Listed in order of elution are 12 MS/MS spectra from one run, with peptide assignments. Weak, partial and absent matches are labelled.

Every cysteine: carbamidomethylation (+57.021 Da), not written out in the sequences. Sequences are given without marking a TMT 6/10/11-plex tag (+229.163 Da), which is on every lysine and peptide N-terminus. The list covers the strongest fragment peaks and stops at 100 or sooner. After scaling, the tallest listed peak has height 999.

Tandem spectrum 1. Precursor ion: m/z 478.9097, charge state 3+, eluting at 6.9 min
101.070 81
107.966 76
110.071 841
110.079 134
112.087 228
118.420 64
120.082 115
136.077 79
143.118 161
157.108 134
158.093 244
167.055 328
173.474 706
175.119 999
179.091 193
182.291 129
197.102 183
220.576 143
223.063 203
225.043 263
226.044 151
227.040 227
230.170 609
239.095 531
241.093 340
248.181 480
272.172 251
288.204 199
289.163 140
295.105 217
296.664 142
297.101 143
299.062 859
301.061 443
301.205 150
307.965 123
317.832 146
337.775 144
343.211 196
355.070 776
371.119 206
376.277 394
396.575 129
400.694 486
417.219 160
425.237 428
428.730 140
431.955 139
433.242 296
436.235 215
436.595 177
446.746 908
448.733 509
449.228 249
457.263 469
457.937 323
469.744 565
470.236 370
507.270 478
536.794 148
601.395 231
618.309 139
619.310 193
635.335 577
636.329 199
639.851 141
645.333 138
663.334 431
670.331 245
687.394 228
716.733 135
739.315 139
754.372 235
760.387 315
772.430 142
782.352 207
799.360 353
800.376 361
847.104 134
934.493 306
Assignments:
* 101.07 = imm(Q)
* 110.07 = imm(H)
* 112.09 = imm(R-NH3)
* 120.08 = imm(F)
* 157.11 = y1-H2O
* 158.09 = y1-NH3
* 175.12 = y1
* 230.17 = whole tag
* 289.16 = y3
* 301.21 = b1
* 400.69 = b5++
* 433.24 = a2
* 436.24 = y4
* 507.27 = y5
* 618.31 = y6-NH3
* 635.34 = y6
* 645.33 = b4-H2O
* 663.33 = b4
* 800.38 = b5
Sequence: ACTTHQAFGGR
Assignment confidence: likely, 80%

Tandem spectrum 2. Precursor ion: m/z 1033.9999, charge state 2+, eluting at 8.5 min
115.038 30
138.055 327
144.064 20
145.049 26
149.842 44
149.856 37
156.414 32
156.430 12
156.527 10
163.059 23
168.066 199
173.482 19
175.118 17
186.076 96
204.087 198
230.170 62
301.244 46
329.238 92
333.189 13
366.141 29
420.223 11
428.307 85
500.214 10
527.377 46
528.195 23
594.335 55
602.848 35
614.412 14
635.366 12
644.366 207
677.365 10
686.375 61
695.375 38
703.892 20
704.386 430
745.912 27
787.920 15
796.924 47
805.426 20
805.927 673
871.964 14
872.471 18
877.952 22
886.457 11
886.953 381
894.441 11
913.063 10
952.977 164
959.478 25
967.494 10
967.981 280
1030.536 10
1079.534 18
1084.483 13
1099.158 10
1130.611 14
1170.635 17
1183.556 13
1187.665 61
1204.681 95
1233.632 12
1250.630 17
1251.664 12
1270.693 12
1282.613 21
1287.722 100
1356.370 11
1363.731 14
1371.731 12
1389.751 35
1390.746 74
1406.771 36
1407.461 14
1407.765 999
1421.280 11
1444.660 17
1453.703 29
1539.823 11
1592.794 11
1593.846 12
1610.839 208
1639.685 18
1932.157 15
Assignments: -
Sequence: no reliable match

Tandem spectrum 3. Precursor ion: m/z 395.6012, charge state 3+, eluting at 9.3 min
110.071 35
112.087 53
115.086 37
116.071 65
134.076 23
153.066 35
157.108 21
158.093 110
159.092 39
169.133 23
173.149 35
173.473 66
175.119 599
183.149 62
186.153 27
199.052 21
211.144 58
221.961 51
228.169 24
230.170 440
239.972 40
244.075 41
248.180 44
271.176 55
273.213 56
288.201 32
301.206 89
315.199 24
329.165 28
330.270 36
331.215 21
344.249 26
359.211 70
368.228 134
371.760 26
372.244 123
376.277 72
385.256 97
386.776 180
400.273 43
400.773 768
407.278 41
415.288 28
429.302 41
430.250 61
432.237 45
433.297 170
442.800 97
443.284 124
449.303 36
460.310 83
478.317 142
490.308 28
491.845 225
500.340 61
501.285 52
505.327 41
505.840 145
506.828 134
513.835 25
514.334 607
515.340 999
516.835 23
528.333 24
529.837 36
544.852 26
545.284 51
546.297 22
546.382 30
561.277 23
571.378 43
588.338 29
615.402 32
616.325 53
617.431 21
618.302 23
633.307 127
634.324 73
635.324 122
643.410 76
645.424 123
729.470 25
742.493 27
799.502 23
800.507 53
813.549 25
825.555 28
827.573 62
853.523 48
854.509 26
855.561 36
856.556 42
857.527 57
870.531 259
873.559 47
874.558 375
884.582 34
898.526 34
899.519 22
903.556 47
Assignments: -
Sequence: unassigned

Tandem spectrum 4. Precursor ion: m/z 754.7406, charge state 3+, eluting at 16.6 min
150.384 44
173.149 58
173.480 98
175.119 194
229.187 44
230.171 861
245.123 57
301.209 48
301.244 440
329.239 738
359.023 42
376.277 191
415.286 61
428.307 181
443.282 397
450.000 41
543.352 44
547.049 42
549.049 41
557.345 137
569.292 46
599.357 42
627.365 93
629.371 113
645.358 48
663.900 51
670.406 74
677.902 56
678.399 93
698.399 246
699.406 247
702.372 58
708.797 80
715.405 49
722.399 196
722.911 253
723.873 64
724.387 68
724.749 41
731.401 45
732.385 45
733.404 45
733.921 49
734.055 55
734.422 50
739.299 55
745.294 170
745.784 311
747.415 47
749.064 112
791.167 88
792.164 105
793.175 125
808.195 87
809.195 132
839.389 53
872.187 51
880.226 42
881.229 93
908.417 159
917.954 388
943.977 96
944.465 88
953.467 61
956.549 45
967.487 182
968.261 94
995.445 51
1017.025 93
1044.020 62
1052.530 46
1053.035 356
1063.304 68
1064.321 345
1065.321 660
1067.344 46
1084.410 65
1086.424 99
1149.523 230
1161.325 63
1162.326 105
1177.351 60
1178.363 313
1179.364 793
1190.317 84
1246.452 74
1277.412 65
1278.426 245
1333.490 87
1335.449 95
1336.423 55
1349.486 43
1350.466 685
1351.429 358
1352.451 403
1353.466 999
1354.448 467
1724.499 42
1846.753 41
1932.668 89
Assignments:
* 230.17 = whole tag
* 301.24 = a1
* 329.24 = b1
* 376.28 = y1
* 428.31 = b2
* 557.35 = b6++
* 677.90 = b9++
* 749.06 = precursor-NH3+++
* 908.42 = y5
* 917.95 = y12++
* 943.98 = b13++
* 967.49 = y13++
* 995.45 = y6
* 1149.52 = y8
Sequence: VVPCAKPGSPCCDK
Assignment confidence: possible, 55%

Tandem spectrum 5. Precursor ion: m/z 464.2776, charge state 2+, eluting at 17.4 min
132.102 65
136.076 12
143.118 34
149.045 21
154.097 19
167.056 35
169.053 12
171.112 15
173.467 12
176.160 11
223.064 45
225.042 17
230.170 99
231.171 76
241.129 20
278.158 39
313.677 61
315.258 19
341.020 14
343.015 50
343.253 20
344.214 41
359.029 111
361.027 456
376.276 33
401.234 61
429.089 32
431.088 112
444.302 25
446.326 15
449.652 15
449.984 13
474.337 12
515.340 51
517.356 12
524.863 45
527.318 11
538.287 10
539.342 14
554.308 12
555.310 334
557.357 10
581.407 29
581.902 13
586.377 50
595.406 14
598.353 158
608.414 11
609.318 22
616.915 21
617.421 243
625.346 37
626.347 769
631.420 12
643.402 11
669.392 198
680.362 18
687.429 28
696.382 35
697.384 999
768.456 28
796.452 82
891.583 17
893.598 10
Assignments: -
Sequence: no peptide assigned

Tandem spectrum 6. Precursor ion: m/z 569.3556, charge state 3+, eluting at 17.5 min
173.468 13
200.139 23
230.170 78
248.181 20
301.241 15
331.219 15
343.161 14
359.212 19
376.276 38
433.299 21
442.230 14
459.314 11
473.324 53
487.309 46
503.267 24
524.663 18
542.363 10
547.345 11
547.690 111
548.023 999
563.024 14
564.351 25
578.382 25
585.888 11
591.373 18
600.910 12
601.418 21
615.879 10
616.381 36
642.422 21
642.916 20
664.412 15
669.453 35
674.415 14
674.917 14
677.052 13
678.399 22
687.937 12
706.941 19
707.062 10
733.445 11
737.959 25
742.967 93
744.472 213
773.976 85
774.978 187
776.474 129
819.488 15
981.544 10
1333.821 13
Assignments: -
Sequence: unassigned

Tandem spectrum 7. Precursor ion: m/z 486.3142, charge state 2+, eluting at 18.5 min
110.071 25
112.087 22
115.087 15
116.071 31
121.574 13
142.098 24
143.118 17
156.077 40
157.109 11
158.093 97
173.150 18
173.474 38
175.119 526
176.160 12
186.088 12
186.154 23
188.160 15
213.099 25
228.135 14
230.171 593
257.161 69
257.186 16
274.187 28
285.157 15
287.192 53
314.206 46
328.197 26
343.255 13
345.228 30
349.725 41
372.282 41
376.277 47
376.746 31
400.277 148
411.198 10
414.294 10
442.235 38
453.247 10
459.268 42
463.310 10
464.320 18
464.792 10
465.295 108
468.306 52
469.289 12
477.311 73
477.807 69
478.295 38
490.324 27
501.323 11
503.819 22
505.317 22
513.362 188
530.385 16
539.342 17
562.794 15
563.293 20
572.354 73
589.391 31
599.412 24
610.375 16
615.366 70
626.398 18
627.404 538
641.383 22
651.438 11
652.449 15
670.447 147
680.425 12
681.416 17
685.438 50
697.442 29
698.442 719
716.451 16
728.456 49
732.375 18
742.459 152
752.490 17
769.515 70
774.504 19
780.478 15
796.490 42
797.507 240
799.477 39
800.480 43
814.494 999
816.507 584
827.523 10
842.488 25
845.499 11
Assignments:
* 112.09 = imm(R-NH3)
* 157.11 = y1-H2O
* 158.09 = y1-NH3
* 175.12 = y1
* 186.09 = NA internal
* 228.14 = LN internal
* 230.17 = whole tag
* 257.16 = y2-NH3
* 274.19 = y2
* 285.16 = NAV internal
* 287.19 = b1
* 328.20 = y3-NH3
* 345.23 = y3
* 372.28 = a2
* 400.28 = b2
* 459.27 = y4
* 477.31 = precursor-H2O++
* 513.36 = b3
* 572.35 = y5
* 599.41 = a4
* 610.38 = b4-NH3
* 627.40 = b4
* 670.45 = a5
* 680.43 = b5-H2O
* 681.42 = b5-NH3
* 685.44 = y6
* 698.44 = b5
* 769.52 = a6
* 780.48 = b6-NH3
* 797.51 = b6
Sequence: GLLNAVR
Assignment confidence: probable, 90%
Modified residues: only the fixed ones
Protein: Elongation factor Tu, chloroplastic (CHLRE_17g737250v5, A8JCA8)
Organism: Chlamydomonas reinhardtii
Order taken from the database: none

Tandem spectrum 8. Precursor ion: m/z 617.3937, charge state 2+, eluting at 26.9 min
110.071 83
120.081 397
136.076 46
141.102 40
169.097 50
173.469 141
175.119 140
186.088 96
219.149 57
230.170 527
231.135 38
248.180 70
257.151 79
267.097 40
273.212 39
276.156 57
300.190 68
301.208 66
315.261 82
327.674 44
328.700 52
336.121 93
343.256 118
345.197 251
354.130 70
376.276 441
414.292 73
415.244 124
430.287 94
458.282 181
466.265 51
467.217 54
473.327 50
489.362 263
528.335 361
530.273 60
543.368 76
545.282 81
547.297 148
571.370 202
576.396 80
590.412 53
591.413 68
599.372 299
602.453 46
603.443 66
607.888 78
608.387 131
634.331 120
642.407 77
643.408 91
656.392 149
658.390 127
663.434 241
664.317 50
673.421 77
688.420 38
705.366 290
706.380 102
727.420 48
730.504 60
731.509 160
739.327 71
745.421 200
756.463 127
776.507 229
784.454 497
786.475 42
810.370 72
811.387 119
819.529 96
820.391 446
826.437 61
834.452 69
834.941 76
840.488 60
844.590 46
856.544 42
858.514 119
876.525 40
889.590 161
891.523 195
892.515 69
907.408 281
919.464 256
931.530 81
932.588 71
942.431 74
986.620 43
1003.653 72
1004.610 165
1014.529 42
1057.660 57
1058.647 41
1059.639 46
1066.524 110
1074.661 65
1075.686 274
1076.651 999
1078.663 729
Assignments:
* 230.17 = whole tag
* 345.20 = b1
* 376.28 = y1
* 430.29 = a2
* 458.28 = b2
* 489.36 = y2
* 543.37 = a3
* 571.37 = b3
* 576.40 = y3
* 608.39 = precursor-H2O++
* 658.39 = b4
* 663.43 = y4
* 727.42 = b5-H2O
* 745.42 = b5
* 776.51 = y5
* 840.49 = b6-H2O
* 858.51 = b6
* 889.59 = y6
Sequence: DILSSLK
Assignment confidence: probable, 85%
Modified residues: only the fixed ones
Protein: Dynein regulatory complex protein 1 (DRC1, P0DL09)
Organism: Chlamydomonas reinhardtii
Order taken from the database: none

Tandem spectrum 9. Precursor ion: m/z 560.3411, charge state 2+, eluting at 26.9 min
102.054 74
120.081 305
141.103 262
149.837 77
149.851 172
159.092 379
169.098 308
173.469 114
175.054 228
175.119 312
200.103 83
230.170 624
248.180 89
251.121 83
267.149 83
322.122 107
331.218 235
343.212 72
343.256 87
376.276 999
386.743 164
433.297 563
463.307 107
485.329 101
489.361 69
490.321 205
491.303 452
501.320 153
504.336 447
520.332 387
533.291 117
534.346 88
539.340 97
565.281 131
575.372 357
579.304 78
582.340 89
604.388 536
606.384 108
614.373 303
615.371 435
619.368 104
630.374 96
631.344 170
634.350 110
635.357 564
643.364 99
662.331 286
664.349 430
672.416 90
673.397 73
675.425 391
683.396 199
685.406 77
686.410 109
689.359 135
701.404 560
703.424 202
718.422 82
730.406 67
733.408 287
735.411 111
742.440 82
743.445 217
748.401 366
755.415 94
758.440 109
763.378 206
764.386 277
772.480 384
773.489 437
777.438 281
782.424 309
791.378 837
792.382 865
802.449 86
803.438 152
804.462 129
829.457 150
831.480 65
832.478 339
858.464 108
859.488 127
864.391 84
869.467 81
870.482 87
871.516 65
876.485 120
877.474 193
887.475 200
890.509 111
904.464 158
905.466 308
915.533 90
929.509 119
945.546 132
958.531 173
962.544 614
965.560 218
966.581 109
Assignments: -
Sequence: not identified

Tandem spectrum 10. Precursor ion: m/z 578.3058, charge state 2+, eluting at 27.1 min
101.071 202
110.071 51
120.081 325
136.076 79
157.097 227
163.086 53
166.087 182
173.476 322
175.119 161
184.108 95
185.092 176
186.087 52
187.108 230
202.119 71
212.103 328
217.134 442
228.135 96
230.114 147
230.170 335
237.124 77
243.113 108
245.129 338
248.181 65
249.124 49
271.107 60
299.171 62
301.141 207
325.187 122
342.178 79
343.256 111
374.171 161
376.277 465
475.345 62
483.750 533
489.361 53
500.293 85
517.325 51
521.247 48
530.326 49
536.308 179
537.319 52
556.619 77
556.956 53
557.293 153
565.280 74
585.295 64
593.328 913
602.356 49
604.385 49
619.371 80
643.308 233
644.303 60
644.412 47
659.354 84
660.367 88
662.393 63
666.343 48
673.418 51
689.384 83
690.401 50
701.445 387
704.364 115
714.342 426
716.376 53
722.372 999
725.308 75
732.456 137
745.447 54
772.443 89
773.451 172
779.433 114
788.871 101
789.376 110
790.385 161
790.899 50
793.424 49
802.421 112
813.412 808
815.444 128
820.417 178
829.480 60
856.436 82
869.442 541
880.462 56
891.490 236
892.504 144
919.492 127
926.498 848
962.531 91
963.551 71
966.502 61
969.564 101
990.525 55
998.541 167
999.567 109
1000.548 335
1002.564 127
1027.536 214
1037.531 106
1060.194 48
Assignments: -
Sequence: not identified

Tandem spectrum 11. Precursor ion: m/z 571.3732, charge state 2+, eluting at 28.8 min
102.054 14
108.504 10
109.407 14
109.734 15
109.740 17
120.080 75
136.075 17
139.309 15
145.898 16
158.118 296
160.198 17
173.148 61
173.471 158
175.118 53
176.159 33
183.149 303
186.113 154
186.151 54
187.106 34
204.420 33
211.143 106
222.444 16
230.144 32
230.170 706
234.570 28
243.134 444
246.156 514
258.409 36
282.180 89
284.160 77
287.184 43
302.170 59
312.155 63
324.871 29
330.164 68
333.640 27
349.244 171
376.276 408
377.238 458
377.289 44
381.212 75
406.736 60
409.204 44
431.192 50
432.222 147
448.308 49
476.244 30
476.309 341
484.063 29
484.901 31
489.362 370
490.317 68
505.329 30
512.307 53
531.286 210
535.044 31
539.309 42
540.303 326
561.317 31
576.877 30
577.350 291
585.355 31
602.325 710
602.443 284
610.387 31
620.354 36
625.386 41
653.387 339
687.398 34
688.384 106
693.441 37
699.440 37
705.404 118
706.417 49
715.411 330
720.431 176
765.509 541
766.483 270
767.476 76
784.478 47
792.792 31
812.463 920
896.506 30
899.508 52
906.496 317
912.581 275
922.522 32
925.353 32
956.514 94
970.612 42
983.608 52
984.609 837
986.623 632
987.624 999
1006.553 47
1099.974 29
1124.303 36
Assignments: -
Sequence: unidentified

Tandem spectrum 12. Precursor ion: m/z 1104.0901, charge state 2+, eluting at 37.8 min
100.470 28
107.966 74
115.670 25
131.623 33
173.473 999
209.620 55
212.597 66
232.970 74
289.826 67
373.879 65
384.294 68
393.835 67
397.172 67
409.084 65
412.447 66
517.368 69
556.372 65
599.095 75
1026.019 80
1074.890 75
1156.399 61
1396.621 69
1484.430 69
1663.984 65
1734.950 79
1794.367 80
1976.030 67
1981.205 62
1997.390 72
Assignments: -
Sequence: no reliable match

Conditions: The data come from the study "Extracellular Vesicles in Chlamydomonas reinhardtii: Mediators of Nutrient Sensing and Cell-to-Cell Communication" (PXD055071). Taxonomy: Chlamydomonas reinhardtii. Recorded for this sample: material: extracellular vesicles from culture medium. The enzyme used for digestion was trypsin. The fragmentation method was HCD, and the measurements were made on Orbitrap Fusion.